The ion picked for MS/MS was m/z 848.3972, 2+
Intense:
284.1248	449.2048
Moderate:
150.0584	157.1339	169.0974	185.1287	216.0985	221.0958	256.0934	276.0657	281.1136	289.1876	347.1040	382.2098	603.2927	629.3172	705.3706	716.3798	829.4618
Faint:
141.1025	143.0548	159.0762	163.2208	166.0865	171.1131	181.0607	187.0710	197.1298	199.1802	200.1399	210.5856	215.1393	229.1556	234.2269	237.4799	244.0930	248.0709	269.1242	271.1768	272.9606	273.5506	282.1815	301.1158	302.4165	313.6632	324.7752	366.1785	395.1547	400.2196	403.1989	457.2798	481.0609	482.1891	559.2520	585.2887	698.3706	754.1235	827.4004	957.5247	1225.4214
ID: DC[Carbamidomethyl]AKKIIQNEGMSAM
Match probability: 0.99
Formula: C68H118N20O24S3
Error: +0.5 ppm
Bond coverage: 9 of 14
Protein: ADP/ATP translocase (ant-1.1, O45865)
Position in protein: 258-272
Observed mass: 1694.780 Da
Order taken from the database: D1-C2, N9-G11, M12-S13
Annotation:
y1 150.0584
y2 221.0958
a2 248.0709
b2 276.0657
int NEG 301.1158
b3 347.1040
b5-H2O 585.2887
b5 603.2927
b11++ 629.3172
b6-H2O 698.3706
b6 716.3798
b7 829.4618
b8 957.5247

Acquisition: Sample origin: Caenorhabditis elegans. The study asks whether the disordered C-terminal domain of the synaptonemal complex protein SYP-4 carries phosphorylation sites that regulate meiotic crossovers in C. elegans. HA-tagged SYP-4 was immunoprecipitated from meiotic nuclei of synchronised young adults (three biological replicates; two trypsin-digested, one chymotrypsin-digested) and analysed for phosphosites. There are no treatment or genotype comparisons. Digestion: chymotrypsin.